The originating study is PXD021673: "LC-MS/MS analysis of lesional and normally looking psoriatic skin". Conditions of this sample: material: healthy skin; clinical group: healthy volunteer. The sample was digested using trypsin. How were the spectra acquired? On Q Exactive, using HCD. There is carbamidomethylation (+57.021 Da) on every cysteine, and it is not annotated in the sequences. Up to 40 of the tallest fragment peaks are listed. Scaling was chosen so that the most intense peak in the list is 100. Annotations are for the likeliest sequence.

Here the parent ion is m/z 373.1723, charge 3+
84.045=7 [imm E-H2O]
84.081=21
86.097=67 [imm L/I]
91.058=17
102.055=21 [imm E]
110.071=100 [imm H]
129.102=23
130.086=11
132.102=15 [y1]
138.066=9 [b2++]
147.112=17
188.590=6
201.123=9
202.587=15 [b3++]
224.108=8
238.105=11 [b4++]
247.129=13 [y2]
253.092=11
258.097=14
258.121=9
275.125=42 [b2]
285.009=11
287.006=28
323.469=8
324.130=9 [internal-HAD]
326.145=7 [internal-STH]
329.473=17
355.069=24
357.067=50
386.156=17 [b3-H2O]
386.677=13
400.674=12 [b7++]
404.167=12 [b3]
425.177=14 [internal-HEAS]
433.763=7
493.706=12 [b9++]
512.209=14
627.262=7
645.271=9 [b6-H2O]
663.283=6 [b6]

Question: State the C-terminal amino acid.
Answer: Leucine or isoleucine, i.e. L/I.

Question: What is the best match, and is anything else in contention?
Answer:
- HHEASTHADI (confidence 0.99)

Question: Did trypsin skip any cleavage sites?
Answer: No, none.

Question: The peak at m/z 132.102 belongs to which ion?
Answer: m/z 132.102 = y1; the last residue (I), charge 1+.

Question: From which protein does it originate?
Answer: Filaggrin (FLG, P20930), residues 2858 to 2867.

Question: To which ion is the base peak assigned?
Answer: m/z 110.071 is identified as imm H, representing the immonium ion of histidine.